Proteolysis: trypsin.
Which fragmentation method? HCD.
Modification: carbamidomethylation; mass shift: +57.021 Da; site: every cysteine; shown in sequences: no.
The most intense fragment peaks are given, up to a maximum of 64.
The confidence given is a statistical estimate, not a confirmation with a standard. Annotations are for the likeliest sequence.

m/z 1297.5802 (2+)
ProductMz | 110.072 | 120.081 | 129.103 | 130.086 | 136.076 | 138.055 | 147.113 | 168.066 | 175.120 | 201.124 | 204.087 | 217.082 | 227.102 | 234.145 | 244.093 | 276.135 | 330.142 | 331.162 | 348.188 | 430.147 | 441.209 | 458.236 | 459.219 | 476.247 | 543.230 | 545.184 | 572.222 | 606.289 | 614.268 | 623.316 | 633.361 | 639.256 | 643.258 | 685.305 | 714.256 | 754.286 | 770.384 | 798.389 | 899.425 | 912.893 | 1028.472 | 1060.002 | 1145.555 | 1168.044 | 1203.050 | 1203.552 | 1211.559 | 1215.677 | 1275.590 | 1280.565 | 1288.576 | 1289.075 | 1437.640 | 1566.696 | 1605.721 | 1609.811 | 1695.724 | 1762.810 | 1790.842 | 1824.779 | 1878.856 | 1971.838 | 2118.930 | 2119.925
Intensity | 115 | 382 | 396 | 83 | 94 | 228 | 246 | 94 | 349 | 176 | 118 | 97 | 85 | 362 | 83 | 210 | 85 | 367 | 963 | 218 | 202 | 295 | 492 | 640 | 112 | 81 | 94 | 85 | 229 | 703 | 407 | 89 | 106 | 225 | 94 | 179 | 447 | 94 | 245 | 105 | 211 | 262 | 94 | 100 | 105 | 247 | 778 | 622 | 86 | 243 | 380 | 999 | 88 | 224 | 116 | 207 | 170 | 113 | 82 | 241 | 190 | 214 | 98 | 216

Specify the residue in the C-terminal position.
Lysine, symbol K.

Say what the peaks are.
y1 +K = 147.11 | y2 +S = 234.15 | y3 +N = 348.19 | y4 +Q = 476.25 | y5 +F = 623.32 | y6 +F = 770.38 | y7 +E = 899.43 | y8 +E = 1028.47 | y12 = 1605.72 | y17++ = 1060.00 | y19++ +SE = 1168.04 | y20++ +S = 1211.56 | b11 = 1145.56 | b13 +EY = 1437.64 | b14 +E = 1566.70 | b15 +E = 1695.72 | b16 +E = 1824.78 | b16++ = 912.89 | b17 +F = 1971.84 | b18 +F = 2118.93 | y1-H2O = 129.10 | y1-NH3 = 130.09 | y3-NH3 = 331.16 | y4-H2O = 458.24 | y4-NH3 = 459.22 | y5-NH3 = 606.29 | y20-NH3++ = 1203.05 | b6-H2O = 545.18 | prec-H2O++ = 1288.58 | prec-NH3++ = 1289.08 | SI internal = 201.12 | SE internal = 217.08 | FQ internal = 276.14 | QNS internal = 330.14 | imm. F = 120.08 | imm. Y = 136.08 | y20-NH3++ 13C = 1203.55 | b18 13C = 2119.93

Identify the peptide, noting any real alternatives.
GN[Deamidated]SSESIEAIREYEEEFFQNSK, firm, 99%

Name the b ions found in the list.
b11, b13, b14, b15, b16, b17 and b18.

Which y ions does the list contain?
y1, y2, y3, y4, y5, y6, y7, y8, y12, y17, y19 and y20.

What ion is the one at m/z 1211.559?
Ion: y20++. m/z: 1211.559. Corresponds to the last 20 residues (SSESIEAIREYEEEFFQNSK), charge 2+.